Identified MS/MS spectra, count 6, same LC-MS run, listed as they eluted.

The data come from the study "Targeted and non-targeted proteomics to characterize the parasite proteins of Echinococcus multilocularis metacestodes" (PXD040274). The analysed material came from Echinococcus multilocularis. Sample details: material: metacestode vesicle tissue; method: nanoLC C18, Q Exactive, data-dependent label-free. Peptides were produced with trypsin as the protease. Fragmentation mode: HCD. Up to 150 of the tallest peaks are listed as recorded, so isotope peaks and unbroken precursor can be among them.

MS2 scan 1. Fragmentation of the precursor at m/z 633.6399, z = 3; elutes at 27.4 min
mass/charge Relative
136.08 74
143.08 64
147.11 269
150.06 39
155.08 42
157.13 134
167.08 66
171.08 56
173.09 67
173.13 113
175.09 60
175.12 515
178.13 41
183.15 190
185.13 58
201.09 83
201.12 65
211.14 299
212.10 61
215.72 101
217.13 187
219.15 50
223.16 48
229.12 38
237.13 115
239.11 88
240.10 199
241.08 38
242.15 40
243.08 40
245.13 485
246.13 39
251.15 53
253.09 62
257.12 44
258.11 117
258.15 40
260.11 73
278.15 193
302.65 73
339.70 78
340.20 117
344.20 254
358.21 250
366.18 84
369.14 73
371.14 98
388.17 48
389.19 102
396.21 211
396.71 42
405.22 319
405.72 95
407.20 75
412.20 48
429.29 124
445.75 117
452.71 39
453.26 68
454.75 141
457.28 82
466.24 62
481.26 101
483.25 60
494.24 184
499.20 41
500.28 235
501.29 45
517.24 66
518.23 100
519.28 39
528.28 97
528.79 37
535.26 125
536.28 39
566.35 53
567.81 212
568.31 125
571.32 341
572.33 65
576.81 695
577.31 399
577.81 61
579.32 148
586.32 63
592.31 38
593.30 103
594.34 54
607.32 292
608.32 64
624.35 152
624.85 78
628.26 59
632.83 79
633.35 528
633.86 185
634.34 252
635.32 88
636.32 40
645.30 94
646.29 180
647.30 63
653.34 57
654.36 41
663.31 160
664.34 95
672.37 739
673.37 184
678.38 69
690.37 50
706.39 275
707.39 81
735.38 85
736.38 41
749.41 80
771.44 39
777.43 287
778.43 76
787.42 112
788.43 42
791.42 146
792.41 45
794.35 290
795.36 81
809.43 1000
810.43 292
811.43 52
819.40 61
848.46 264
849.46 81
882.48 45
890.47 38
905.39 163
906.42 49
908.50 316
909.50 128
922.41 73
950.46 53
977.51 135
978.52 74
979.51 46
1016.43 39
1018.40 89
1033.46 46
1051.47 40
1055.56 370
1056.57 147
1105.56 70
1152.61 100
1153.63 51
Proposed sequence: LQDHLVAAEQMQQEMK [99%]
Elemental formula: C79H131N23O27S2
Monoisotopic mass: 1897.9026 Da
Backbone bonds with an ion: 13 of 15
Source protein: Expressed conserved protein (EmuJ_000701500, A0A068Y8B9)
Taxon: Echinococcus multilocularis
Labelled peaks:
m/z 607.32: b5
m/z 794.35: y6
m/z 777.43: b7
m/z 706.39: b6
m/z 147.11: y1
m/z 848.46: b8
m/z 278.15: y2
m/z 494.24: b4
m/z 646.29: y5-NH3
m/z 905.39: y7-NH3
m/z 663.31: y5
m/z 579.32: a5
m/z 977.51: b9
m/z 535.26: y4
m/z 389.19: y3-H2O
m/z 518.23: y4-NH3
m/z 645.30: y5-H2O
m/z 366.18: int DHL
m/z 707.39: b6 isotope
m/z 849.46: b8 isotope
m/z 795.36: y6 isotope
m/z 778.43: b7 isotope
m/z 407.20: y3
m/z 978.52: b9 isotope
m/z 922.41: y7
m/z 1105.56: b10
m/z 517.24: y4-H2O
m/z 608.32: b5 isotope
m/z 647.30: y5-NH3 isotope
m/z 466.24: a4
m/z 388.17: int QMQ
m/z 979.51: b9 2nd isotope
m/z 242.15: b2
m/z 452.71: y7-H2O++

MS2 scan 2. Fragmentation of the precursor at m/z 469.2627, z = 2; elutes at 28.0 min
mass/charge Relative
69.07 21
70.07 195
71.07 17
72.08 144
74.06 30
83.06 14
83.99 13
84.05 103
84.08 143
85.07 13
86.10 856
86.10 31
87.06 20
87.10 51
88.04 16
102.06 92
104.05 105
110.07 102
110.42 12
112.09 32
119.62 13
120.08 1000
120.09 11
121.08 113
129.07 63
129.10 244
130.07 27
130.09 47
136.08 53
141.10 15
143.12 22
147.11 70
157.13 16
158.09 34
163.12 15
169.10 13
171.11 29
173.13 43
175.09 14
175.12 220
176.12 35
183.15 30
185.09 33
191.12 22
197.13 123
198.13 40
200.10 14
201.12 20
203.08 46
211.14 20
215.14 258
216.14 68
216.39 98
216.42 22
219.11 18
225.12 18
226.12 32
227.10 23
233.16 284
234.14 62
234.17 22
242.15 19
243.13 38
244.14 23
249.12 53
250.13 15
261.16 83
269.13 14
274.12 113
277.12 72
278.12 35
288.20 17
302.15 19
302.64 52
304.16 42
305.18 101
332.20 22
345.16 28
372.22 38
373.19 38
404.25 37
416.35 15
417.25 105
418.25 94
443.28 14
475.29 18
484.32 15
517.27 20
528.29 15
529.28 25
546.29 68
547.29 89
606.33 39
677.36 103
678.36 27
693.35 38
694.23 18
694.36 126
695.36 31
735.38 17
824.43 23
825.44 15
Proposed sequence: LFAMAVASK [99%]
Elemental formula: C43H72N10O11S
Monoisotopic mass: 936.5103 Da
Backbone bonds with an ion: 8 of 8
Source protein: long-chain-fatty-acid--CoA ligase (EmuJ_000078800, A0A087VXW2)
Taxon: Echinococcus multilocularis
Labelled peaks:
m/z 120.08: immonium F
m/z 86.10: immonium L/I
m/z 233.16: a2
m/z 129.10: y1-H2O
m/z 72.08: immonium V
m/z 84.08: immonium K-NH3
m/z 121.08: immonium F isotope
m/z 274.12: int AMA
m/z 104.05: immonium M
m/z 677.36: y7
m/z 305.18: y3
m/z 261.16: b2
m/z 147.11: y1
m/z 234.14: y2
m/z 87.10: immonium L/I isotope
m/z 130.09: y1-NH3
m/z 203.08: int AM
m/z 606.33: y6
m/z 373.19: int AMAV
m/z 404.25: y4
m/z 171.11: int AV
m/z 824.43: y8
m/z 143.12: int AV-CO
m/z 332.20: b3
m/z 234.17: a2 isotope
m/z 191.12: int FA-CO
m/z 302.15: int MAV
m/z 242.15: int AVA
m/z 219.11: int FA
m/z 475.29: y5
m/z 825.44: y8 isotope
m/z 175.09: int AM-CO

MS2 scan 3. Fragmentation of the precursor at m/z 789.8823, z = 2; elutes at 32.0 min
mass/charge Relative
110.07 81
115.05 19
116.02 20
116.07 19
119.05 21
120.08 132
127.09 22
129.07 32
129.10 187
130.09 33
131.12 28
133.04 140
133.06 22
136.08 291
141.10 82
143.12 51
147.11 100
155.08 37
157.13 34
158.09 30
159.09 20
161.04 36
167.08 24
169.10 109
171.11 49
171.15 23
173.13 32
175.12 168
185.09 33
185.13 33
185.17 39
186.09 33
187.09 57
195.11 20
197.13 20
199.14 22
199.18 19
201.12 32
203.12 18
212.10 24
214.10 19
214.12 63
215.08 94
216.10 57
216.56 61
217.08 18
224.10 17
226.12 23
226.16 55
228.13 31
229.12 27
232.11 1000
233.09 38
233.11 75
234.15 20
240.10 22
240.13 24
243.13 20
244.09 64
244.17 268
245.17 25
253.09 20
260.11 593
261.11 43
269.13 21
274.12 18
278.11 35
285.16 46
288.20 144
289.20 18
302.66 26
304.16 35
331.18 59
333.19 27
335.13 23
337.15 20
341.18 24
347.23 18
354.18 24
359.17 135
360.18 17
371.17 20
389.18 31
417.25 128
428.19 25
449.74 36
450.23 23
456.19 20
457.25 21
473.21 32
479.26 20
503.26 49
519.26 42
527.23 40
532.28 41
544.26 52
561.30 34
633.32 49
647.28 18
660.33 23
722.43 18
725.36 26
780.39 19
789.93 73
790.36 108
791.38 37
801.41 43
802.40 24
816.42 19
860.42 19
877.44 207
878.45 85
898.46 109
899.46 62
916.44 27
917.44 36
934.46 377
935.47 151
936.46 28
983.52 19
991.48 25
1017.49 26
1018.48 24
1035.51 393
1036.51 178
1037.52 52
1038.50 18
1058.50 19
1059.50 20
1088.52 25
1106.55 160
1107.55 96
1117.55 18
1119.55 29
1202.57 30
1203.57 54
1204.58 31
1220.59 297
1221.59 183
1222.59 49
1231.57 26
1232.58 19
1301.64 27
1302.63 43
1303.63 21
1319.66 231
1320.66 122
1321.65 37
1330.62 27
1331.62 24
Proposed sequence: C[+57.0215]VVNATGPFTDEIR [99%]
Elemental formula: C67H107N19O23S
Monoisotopic mass: 1577.7508 Da
Backbone bonds with an ion: 12 of 13
Source protein: Glycerol-3-phosphate dehydrogenase (EmuJ_000964600, A0A068YAX8)
Taxon: Echinococcus multilocularis
Labelled peaks:
m/z 232.11: a2
m/z 260.11: b2
m/z 1035.51: y9
m/z 934.46: y8
m/z 1220.59: y11
m/z 1319.66: y12
m/z 877.44: y7
m/z 1221.59: y11 isotope
m/z 1036.51: y9 isotope
m/z 175.12: y1
m/z 1106.55: y10
m/z 935.47: y8 isotope
m/z 288.20: y2
m/z 133.04: a1
m/z 359.17: b3
m/z 120.08: immonium F
m/z 417.25: y3
m/z 1320.66: y12 isotope
m/z 1107.55: y10 isotope
m/z 878.45: y7 isotope
m/z 233.11: a2 isotope
m/z 214.12: int VN
m/z 331.18: a3
m/z 1203.57: y11-NH3
m/z 1037.52: y9 2nd isotope
m/z 544.26: b5
m/z 1222.59: y11 2nd isotope
m/z 633.32: y5
m/z 285.16: int VNA
m/z 261.11: b2 isotope
m/z 1302.63: y12-NH3
m/z 532.28: y4
m/z 527.23: b5-NH3
m/z 155.08: int GP
m/z 917.44: y8-NH3
m/z 186.09: int NA
m/z 473.21: b4
m/z 1204.58: y11-NH3 isotope
m/z 158.09: y1-NH3
m/z 1202.57: y11-H2O
m/z 936.46: y8 2nd isotope
m/z 171.15: int VV-CO
m/z 199.14: int VV
m/z 127.09: int GP-CO
m/z 1303.63: y12-NH3 isotope
m/z 243.13: int EI
m/z 456.19: b4-NH3
m/z 860.42: y7-NH3
m/z 780.39: y6
m/z 289.20: y2 isotope
m/z 217.08: int TD
m/z 360.18: b3 isotope

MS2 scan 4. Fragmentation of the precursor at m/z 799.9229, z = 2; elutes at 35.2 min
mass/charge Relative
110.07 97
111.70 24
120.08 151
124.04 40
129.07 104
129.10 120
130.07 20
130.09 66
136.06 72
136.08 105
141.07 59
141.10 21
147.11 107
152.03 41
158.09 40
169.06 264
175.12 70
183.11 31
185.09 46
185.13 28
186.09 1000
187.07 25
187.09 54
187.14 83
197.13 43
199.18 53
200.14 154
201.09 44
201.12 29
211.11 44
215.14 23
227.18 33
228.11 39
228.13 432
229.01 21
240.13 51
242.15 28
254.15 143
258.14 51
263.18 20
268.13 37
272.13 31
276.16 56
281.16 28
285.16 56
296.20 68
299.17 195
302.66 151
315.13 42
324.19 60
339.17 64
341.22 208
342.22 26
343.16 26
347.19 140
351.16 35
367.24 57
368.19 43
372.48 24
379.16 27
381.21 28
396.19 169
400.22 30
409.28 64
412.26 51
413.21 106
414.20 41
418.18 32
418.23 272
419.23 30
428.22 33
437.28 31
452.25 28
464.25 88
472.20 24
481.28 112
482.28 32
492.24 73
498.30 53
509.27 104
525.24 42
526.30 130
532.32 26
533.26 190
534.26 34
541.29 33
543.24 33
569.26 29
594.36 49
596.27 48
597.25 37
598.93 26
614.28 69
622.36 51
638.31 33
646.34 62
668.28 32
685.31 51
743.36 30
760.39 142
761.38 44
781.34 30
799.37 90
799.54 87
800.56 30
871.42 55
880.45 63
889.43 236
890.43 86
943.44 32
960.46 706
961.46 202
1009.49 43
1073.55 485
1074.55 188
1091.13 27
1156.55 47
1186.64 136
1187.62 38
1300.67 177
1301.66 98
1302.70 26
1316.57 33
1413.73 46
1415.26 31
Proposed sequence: GQINLLAENLDAAEK [99%]
Elemental formula: C68H115N19O25
Monoisotopic mass: 1597.8312 Da
Backbone bonds with an ion: 13 of 14
Source protein: Mitochondrial import receptor subunit tom70 (EmuJ_001104500, A0A068YET1)
Taxon: Echinococcus multilocularis
Labelled peaks:
m/z 186.09: b2
m/z 960.46: y9
m/z 1073.55: y10
m/z 228.13: int IN
m/z 418.23: y4
m/z 169.06: b2-NH3
m/z 889.43: y8
m/z 341.22: int INL
m/z 961.46: y9 isotope
m/z 299.17: b3
m/z 533.26: y5
m/z 1074.55: y10 isotope
m/z 1300.67: y12
m/z 396.19: b4-NH3
m/z 200.14: int IN-CO
m/z 760.39: y7
m/z 347.19: y3
m/z 1186.64: y11
m/z 526.30: b5
m/z 129.10: y1-H2O
m/z 147.11: y1
m/z 413.21: b4
m/z 509.27: b5-NH3
m/z 890.43: y8 isotope
m/z 130.09: y1-NH3
m/z 646.34: y6
m/z 276.16: y2
m/z 871.42: y8-H2O
m/z 187.09: b2 isotope
m/z 498.30: a5
m/z 199.18: int LL-CO
m/z 258.14: y2-H2O
m/z 412.26: int NLLA
m/z 622.36: b6-NH3
m/z 201.09: int AE
m/z 414.20: int NLDA
m/z 158.09: a2
m/z 428.22: int LAEN
m/z 227.18: int LL
m/z 943.44: y9-NH3
m/z 272.13: int AAE
m/z 743.36: y7-NH3
m/z 419.23: y4 isotope
m/z 400.22: y4-H2O
m/z 185.13: int LA
m/z 242.15: int QI
m/z 281.16: b3-H2O
m/z 343.16: int NLD
m/z 342.22: int INL isotope
m/z 187.07: int DA
m/z 472.20: int ENLD

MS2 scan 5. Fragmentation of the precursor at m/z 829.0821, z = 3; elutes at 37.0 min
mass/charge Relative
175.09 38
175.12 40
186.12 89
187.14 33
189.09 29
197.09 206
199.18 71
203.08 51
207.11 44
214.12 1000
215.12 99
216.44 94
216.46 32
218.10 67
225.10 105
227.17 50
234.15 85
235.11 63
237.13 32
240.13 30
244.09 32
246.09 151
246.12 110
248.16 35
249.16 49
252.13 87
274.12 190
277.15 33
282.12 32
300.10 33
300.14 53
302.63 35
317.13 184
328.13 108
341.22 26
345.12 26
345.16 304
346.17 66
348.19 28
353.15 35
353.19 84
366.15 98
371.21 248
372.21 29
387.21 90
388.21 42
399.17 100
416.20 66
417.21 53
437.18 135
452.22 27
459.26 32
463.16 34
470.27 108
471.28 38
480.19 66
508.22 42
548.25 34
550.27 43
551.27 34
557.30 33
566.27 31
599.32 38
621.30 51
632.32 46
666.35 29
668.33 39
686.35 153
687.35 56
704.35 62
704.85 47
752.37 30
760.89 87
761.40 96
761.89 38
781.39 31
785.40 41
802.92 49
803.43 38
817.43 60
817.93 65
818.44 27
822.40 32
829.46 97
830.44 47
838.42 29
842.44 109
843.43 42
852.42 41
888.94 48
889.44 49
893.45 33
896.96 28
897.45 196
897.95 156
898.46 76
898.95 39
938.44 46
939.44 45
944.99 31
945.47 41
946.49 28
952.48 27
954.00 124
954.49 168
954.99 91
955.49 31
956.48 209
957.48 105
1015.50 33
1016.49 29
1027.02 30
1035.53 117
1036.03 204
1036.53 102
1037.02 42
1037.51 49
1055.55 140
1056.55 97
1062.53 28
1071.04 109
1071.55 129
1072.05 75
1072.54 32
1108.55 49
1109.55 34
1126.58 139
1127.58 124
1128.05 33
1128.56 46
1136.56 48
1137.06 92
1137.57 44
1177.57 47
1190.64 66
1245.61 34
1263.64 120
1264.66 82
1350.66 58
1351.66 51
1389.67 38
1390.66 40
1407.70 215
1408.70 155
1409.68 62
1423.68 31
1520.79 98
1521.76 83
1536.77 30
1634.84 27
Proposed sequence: VNMAYLC[+57.0215]IIGSHAVNGVSEVHSK [99%]
Elemental formula: C107H173N31O33S2
Monoisotopic mass: 2484.2253 Da
Backbone bonds with an ion: 20 of 22
Source protein: Alpha-1,4 glucan phosphorylase (EmuJ_000501500, A0A068XZS0)
Taxon: Echinococcus multilocularis
Labelled peaks:
m/z 214.12: b2
m/z 345.16: b3
m/z 371.21: y3
m/z 1407.70: y14
m/z 956.48: y9
m/z 197.09: b2-NH3
m/z 1036.03: y19++ isotope
m/z 897.45: y17++
m/z 274.12: int LC[+57.0215]
m/z 317.13: int NMA
m/z 897.95: y17++ isotope
m/z 1408.70: y14 isotope
m/z 686.35: y6
m/z 246.09: int NM
m/z 1055.55: y10
m/z 1126.58: y11
m/z 437.18: int YLC[+57.0215]
m/z 1071.55: y20++ isotope
m/z 954.00: y18++
m/z 1127.58: y11 isotope
m/z 1263.64: y12
m/z 1035.53: y19++
m/z 842.44: y8
m/z 1071.04: y20++
m/z 470.27: y4
m/z 328.13: b3-NH3
m/z 225.10: int SH
m/z 957.48: y9 isotope
m/z 1036.53: y19++ 2nd isotope
m/z 399.17: b4-NH3
m/z 215.12: b2 isotope
m/z 1520.79: y15
m/z 366.15: int MAY
m/z 761.40: y15++ isotope
m/z 1137.06: y21++ isotope
m/z 387.21: int LC[+57.0215]I
m/z 186.12: a2
m/z 760.89: y15++
m/z 234.15: y2
m/z 353.19: y3-H2O
m/z 1072.05: y20++ 2nd isotope
m/z 199.18: int II-CO
m/z 218.10: int NM-CO
m/z 480.19: int NMAY
m/z 416.20: b4
m/z 817.93: y16++ isotope
m/z 235.11: int AY
m/z 704.35: y14++
m/z 817.43: y16++
m/z 1350.66: y13
m/z 687.35: y6 isotope
m/z 1351.66: y13 isotope
m/z 203.08: int MA
m/z 227.17: int II
m/z 249.16: int YL-CO
m/z 1108.55: y11-H2O
m/z 889.44: y17-NH3++ isotope
m/z 888.94: y17-NH3++
m/z 1136.56: y21++
m/z 704.85: y14++ isotope
m/z 1128.56: y21-NH3++ isotope
m/z 632.32: y12++
m/z 207.11: int AY-CO
m/z 1137.57: y21++ 2nd isotope
m/z 550.27: int YLC[+57.0215]I
m/z 508.22: int AYLC[+57.0215]
m/z 785.40: y7
m/z 945.47: y18-NH3++
m/z 1390.66: y14-NH3
m/z 668.33: y6-H2O
m/z 175.09: int MA-CO
m/z 471.28: y4 isotope
m/z 599.32: y5
m/z 1389.67: y14-H2O
m/z 353.15: int GSHA
m/z 1109.55: y11-H2O isotope
m/z 1128.05: y21-NH3++
m/z 277.15: int YL
m/z 1072.54: y20++ 3rd isotope
m/z 237.13: int VH
m/z 282.12: int GSH
m/z 822.40: b15++
m/z 944.99: y18-H2O++
m/z 1027.02: y19-NH3++
m/z 372.21: y3 isotope
m/z 348.19: int AYL
m/z 1062.53: y20-NH3++
m/z 818.44: y16++ 2nd isotope

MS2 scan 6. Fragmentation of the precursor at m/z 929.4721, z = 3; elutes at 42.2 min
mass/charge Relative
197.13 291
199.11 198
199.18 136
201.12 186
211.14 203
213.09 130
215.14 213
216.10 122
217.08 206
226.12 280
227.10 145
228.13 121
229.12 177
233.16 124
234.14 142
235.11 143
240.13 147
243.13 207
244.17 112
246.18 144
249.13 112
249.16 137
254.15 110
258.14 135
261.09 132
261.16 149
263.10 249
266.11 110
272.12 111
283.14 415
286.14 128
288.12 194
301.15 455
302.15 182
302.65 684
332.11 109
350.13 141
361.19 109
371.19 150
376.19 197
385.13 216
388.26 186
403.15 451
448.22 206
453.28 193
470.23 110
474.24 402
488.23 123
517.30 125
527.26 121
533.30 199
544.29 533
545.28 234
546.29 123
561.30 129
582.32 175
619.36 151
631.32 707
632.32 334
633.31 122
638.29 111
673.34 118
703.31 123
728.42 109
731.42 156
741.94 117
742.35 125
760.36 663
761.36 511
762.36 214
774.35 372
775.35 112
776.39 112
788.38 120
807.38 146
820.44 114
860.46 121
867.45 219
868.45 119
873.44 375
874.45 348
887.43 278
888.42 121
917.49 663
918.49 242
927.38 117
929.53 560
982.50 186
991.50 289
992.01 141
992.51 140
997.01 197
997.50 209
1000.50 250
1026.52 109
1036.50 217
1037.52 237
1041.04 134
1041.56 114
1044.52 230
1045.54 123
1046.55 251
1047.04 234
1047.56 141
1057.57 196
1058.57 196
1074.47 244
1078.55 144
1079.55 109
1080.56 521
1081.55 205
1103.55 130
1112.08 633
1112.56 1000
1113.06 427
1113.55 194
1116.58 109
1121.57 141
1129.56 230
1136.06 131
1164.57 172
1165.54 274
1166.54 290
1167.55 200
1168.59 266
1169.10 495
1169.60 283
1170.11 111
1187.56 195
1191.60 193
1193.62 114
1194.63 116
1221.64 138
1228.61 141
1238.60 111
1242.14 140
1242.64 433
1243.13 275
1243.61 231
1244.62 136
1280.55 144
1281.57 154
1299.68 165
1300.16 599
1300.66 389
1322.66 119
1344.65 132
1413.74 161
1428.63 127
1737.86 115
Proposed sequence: ADTDLGTIKEKYEELYGETLEAAVK [90%]
Elemental formula: C123H196N28O45
Monoisotopic mass: 2785.3909 Da
Backbone bonds with an ion: 10 of 24
Source protein: Annexin (EmuJ_000925300, A0A068YE52)
Taxon: Echinococcus multilocularis
Labelled peaks:
m/z 917.49: y9
m/z 1080.56: y10
m/z 403.15: b4
m/z 991.50: y17-H2O++
m/z 1044.52: b10
m/z 867.45: y23+++
m/z 385.13: b4-H2O
m/z 288.12: b3
m/z 388.26: y4
m/z 731.42: y7
m/z 246.18: y2
m/z 992.01: y17-H2O++ isotope
m/z 992.51: y17-H2O++ 2nd isotope
m/z 517.30: y5
m/z 788.38: b14-H2O++